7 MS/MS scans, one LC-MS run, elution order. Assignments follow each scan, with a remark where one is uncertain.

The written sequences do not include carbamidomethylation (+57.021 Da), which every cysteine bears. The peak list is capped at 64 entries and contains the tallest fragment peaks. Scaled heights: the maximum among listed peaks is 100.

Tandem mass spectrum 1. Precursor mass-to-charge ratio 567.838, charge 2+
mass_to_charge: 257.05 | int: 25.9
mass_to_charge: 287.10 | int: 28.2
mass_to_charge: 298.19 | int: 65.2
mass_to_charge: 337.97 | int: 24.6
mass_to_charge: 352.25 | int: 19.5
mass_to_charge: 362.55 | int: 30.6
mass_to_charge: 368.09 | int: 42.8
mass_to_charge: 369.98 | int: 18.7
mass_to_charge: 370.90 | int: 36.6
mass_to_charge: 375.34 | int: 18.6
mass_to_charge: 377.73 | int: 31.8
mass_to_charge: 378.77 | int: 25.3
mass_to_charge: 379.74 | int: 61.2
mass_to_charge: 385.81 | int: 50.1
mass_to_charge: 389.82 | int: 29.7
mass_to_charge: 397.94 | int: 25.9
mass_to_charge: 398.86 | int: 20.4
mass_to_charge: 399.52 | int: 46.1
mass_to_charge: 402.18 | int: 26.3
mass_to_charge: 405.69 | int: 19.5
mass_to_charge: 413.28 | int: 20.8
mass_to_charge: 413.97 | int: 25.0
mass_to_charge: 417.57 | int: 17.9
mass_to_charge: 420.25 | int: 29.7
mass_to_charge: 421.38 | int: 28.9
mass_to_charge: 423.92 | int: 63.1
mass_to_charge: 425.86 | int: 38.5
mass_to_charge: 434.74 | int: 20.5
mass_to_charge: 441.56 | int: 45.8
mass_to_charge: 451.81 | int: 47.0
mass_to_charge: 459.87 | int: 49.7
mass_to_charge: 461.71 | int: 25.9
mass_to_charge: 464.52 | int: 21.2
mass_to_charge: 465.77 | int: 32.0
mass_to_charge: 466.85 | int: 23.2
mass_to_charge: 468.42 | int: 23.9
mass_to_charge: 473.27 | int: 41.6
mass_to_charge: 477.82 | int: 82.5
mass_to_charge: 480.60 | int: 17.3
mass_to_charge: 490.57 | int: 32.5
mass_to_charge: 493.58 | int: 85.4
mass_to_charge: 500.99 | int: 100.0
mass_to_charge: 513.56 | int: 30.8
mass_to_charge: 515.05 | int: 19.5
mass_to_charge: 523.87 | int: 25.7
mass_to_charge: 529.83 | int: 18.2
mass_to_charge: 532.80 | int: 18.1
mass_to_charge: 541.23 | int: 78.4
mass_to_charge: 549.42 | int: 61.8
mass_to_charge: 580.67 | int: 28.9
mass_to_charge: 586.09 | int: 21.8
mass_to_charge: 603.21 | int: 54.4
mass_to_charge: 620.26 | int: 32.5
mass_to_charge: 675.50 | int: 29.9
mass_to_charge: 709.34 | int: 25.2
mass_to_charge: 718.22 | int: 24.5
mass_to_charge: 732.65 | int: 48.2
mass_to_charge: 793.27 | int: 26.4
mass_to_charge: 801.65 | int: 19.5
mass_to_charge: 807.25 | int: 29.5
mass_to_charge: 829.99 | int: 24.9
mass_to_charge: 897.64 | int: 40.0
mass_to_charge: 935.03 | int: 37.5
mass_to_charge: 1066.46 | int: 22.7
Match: no reliable match

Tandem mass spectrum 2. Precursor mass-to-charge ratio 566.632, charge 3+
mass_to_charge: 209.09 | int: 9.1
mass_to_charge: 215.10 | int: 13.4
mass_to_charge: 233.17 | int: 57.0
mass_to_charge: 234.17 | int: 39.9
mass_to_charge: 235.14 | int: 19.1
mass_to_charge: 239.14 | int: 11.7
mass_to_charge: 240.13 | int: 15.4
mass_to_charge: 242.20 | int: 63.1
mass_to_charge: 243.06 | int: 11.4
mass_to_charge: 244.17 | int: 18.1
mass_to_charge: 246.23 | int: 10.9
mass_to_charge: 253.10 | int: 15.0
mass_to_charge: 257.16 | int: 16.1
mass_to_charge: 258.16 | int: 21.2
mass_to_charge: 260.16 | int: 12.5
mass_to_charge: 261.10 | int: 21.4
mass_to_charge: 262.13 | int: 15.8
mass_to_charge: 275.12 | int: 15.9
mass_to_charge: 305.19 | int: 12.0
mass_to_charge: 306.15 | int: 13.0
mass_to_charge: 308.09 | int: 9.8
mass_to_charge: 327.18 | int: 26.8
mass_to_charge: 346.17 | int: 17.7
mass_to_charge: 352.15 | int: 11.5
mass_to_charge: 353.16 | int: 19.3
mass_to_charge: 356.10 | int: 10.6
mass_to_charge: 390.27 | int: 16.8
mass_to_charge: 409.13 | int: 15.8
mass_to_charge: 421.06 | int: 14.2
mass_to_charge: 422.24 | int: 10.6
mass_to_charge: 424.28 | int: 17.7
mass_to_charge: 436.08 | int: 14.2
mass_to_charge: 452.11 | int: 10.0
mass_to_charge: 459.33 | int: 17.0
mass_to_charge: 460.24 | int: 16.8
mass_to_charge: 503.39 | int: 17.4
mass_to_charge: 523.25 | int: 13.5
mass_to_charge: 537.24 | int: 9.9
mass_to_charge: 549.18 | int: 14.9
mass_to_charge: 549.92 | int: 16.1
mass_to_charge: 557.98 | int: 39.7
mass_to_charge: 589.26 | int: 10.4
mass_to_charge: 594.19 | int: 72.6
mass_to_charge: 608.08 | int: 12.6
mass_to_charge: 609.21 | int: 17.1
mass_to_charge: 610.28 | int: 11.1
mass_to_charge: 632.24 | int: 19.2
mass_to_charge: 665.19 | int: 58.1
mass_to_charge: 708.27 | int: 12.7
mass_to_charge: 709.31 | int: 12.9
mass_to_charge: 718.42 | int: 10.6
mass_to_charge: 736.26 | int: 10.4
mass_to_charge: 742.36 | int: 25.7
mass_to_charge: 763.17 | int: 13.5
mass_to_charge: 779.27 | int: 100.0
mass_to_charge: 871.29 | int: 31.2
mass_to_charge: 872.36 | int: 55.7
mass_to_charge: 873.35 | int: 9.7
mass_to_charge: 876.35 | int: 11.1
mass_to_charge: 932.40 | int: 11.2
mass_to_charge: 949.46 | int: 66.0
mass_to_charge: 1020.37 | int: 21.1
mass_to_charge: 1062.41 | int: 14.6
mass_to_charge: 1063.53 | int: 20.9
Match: unknown

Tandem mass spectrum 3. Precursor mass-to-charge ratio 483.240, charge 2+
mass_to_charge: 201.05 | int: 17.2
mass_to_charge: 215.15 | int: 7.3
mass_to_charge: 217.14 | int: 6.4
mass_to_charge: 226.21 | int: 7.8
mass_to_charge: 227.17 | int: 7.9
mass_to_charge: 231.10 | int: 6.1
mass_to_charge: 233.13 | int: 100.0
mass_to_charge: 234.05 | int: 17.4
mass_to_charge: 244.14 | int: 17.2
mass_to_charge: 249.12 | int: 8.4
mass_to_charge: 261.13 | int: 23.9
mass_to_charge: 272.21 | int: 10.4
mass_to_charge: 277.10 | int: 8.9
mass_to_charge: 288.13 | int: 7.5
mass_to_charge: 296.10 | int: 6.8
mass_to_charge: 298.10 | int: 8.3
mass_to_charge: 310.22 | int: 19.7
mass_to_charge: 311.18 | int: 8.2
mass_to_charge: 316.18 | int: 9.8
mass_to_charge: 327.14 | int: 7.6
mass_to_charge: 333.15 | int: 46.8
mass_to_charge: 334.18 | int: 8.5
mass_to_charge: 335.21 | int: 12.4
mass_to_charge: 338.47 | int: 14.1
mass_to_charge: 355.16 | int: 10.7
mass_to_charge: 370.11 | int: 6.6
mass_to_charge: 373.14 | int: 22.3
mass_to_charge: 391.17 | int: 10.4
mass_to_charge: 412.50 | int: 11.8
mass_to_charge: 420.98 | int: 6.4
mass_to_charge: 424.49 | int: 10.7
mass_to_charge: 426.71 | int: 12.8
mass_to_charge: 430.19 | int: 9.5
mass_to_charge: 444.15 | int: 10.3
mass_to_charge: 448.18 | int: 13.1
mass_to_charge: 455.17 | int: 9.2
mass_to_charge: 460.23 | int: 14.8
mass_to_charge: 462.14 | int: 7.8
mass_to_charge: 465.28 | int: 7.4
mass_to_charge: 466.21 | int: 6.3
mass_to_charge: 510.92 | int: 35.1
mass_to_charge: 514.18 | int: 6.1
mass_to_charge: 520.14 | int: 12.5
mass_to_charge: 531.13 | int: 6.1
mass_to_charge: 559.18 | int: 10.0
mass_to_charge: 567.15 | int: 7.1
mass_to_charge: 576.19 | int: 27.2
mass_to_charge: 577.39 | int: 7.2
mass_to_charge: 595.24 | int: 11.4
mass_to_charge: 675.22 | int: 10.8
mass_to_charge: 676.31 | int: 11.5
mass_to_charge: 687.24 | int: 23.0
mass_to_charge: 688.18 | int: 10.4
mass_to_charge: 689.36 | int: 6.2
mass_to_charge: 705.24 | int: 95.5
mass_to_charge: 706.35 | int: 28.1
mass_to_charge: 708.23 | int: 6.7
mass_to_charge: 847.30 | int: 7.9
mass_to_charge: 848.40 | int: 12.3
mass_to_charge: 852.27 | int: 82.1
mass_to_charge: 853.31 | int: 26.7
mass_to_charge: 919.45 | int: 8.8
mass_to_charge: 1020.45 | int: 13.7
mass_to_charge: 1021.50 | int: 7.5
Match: LFENEWK
Match confidence: 90%
Peak labels: 333.15 y2, 462.14 y3, 576.19 y4, 705.24 y5, 852.27 y6, 426.71 y6²⁺, 261.13 b2, 444.15 y3-H2O, 559.18 y4-NH3, 687.24 y5-H2O, 233.13 a2, 577.39 y4 iso1, 706.35 y5 iso1, 853.31 y6 iso1

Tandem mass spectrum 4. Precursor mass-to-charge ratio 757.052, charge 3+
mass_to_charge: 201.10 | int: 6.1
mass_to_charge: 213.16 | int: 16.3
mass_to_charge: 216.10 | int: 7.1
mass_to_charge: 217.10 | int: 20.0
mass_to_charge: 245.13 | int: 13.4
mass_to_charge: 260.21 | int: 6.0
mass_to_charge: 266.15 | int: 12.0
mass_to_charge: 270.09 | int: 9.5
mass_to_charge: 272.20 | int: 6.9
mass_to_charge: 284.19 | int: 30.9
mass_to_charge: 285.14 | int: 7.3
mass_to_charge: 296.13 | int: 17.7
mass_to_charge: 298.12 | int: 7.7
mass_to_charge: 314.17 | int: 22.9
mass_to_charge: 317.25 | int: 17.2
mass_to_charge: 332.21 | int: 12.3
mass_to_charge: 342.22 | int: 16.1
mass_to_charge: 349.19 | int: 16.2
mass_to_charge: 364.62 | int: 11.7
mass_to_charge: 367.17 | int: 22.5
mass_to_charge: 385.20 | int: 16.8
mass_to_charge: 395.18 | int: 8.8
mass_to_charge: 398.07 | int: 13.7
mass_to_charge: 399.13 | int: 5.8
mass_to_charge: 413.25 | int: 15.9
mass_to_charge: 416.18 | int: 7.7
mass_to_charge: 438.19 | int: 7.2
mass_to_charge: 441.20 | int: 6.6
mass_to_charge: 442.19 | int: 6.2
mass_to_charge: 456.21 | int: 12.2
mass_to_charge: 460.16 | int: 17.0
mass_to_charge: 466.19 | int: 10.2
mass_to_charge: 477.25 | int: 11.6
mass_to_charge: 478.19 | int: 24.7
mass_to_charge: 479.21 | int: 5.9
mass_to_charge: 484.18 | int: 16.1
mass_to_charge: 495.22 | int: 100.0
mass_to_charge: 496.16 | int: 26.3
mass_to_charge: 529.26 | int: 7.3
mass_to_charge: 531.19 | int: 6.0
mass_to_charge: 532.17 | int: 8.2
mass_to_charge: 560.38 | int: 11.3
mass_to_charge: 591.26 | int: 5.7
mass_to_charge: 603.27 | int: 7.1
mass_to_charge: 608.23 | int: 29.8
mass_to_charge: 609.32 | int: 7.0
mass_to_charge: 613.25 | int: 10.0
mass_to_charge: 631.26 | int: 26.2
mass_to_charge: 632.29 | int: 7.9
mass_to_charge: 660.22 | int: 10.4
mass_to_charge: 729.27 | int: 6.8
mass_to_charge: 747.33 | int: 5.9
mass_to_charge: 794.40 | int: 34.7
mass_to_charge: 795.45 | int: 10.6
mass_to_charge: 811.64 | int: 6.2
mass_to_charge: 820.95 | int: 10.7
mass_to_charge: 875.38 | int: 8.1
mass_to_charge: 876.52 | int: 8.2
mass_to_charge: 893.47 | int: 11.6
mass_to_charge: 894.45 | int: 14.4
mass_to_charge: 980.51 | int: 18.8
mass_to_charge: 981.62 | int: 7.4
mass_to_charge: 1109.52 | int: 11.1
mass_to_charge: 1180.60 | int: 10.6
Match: no reliable match

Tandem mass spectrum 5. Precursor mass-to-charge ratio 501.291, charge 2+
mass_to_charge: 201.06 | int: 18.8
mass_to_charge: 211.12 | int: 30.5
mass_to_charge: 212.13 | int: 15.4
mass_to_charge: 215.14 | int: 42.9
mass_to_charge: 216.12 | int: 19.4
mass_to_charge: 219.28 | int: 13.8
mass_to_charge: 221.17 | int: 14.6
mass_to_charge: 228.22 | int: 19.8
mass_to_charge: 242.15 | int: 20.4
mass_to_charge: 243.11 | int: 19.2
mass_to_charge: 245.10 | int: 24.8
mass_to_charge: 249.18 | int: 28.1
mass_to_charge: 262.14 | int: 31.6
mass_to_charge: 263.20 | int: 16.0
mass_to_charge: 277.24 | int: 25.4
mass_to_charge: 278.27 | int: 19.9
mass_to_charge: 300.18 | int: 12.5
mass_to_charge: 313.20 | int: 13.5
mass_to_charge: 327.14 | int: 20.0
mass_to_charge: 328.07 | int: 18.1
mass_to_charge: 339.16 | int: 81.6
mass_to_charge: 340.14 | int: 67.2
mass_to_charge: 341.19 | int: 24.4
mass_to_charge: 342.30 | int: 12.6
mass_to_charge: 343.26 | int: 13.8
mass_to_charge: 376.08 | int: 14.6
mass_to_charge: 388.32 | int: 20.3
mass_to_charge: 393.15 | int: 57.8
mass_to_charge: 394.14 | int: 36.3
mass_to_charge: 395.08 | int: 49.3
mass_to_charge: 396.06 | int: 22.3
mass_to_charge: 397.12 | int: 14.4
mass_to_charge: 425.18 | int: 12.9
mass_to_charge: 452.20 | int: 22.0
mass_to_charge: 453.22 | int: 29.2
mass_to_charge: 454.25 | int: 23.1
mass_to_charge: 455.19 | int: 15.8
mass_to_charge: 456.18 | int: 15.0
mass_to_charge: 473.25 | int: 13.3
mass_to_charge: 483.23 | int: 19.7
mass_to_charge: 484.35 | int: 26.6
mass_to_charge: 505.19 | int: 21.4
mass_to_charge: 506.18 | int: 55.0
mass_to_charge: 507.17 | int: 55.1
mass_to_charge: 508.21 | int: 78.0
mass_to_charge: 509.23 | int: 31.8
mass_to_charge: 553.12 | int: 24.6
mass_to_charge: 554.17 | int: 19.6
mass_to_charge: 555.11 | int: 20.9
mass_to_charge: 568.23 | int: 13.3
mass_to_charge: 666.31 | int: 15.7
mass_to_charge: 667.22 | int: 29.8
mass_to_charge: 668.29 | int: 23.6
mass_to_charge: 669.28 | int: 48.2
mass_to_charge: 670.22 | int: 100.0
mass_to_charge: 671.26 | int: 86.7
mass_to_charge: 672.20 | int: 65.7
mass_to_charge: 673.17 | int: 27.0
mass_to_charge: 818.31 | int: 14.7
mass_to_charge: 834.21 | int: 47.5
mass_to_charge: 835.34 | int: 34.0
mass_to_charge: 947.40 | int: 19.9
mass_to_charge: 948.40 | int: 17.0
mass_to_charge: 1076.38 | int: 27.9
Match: none found

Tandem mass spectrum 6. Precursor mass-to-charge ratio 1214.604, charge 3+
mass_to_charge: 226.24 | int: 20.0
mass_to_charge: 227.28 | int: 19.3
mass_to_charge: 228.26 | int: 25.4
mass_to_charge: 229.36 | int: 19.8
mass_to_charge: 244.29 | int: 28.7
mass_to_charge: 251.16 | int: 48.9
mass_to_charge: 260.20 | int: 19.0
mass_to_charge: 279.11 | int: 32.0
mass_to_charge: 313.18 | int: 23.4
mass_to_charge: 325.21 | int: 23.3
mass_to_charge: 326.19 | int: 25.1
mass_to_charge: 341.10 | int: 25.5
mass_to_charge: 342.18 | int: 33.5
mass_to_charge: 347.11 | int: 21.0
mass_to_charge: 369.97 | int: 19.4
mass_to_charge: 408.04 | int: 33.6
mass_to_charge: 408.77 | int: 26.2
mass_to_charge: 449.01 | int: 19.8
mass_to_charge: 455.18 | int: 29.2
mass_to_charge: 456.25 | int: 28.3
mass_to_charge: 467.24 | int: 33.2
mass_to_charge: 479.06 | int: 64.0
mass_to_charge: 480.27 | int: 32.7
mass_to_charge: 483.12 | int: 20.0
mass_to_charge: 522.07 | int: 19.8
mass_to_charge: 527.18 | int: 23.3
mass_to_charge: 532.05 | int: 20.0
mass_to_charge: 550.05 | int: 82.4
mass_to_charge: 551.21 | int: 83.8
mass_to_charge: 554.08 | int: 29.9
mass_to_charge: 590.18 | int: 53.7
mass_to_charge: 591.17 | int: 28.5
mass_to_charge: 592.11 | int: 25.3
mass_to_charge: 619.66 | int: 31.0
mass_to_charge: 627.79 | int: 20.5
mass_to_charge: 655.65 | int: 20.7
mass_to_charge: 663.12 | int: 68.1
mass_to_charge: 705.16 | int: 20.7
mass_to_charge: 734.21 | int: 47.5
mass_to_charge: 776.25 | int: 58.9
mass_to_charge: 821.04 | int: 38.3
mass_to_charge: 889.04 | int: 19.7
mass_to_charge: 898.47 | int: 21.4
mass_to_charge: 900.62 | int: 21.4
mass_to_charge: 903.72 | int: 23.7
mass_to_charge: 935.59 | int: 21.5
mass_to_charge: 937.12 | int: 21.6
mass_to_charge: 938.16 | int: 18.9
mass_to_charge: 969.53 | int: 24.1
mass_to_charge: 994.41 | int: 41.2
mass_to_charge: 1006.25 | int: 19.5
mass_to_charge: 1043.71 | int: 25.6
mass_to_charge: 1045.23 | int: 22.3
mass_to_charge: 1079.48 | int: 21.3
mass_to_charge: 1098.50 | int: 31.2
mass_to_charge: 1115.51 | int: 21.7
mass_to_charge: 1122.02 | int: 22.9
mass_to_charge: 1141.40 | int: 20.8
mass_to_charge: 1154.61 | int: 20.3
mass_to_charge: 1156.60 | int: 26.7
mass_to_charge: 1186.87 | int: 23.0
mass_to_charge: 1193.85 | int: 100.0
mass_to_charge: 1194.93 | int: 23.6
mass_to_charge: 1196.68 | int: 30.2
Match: no peptide assigned

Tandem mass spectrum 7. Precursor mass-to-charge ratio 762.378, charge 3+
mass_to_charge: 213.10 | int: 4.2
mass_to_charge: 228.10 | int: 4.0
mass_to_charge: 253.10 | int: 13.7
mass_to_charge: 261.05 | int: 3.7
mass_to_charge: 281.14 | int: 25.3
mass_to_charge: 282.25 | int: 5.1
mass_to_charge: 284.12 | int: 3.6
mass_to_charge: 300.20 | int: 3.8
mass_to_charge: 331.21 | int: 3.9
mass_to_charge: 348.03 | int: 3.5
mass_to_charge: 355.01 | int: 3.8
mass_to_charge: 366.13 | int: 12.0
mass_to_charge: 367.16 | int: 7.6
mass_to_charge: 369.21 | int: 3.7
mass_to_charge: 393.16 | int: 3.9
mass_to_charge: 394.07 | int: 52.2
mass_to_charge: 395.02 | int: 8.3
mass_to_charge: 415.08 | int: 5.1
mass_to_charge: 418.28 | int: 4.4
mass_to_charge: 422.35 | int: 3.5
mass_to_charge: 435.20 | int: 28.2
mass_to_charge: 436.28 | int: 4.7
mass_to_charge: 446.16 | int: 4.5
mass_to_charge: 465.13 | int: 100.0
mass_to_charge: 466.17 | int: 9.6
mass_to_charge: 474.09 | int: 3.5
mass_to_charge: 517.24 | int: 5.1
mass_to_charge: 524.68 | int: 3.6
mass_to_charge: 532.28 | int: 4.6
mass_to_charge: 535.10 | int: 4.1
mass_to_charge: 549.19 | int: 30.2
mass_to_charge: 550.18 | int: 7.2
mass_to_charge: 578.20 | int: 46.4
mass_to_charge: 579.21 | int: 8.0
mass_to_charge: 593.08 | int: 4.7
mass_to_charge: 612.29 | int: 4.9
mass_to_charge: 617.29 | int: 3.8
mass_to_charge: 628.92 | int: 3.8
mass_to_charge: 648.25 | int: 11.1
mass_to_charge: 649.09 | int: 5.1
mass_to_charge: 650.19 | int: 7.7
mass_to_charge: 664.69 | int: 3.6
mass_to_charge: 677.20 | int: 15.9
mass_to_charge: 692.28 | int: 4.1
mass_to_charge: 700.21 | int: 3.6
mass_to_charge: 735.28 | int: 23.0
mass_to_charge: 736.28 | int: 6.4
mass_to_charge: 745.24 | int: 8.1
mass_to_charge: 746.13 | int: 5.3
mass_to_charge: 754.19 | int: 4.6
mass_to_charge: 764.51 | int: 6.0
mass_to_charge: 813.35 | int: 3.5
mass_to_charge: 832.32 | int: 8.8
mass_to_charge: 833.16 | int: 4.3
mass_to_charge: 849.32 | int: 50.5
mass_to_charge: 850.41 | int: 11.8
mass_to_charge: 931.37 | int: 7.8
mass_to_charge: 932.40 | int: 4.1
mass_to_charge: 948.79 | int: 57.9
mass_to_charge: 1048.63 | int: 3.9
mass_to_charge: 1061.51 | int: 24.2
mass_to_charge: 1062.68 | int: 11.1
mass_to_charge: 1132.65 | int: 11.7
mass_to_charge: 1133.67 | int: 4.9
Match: none found

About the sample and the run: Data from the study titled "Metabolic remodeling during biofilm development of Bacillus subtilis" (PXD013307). The analysed material came from Bacillus subtilis subsp. subtilis NCIB 3610 = ATCC 6051 = DSM 10. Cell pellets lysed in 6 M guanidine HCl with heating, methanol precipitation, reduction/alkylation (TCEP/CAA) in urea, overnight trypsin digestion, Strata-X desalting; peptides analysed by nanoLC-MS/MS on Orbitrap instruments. Experimental condition: strain: NCIB 3610; material: pellicle biofilm cells; time: 32 h. Digestion enzyme: trypsin. Fragmentation used: HCD. Low-resolution MS/MS; allow 0.5 m/z on fragment masses.